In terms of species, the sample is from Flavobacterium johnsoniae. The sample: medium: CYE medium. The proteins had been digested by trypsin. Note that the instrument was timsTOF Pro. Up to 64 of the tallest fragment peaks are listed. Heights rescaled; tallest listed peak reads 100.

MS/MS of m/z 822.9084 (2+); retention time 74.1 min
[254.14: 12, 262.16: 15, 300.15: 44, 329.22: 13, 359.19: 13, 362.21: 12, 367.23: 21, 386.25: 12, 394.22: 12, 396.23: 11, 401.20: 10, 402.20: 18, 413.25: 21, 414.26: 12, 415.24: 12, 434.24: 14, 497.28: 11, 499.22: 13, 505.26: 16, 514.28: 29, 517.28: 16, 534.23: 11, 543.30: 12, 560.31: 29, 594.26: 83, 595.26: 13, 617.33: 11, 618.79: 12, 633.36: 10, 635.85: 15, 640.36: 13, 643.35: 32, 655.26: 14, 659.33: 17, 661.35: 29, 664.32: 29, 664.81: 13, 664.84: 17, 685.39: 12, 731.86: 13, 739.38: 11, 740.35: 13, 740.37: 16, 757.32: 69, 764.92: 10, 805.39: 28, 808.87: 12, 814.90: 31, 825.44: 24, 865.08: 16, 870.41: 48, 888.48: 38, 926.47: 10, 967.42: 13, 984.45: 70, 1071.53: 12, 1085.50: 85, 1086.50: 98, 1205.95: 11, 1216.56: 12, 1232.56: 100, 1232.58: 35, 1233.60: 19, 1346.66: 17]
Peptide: EGLLFTNLYC[Carbamidomethyl]TGTR
Conf.: very high
Modifications: carbamidomethylation on C10 | Chemical formula: C72H113N19O23S | Theoretical neutral mass: 1643.7977 Da | Matched intensity: 49% | Observed mass: 1643.802 Da | Stretches of unproven order: E1-L3, T11-R14
Labelled peaks: 300.15 = b3, 362.21 = int LFT, 434.24 = y4, 560.31 = b5, 594.26 = y5, 633.36 = a6, 643.35 = b6-H2O, 661.35 = b6, 664.32 = y11-H2O++, 664.81 = y11-NH3++, 757.32 = y6, 870.41 = y7, 888.48 = b8, 967.42 = y8-NH3, 984.45 = y8, 1085.50 = y9, 1086.50 = y9 M+1, 1232.58 = y10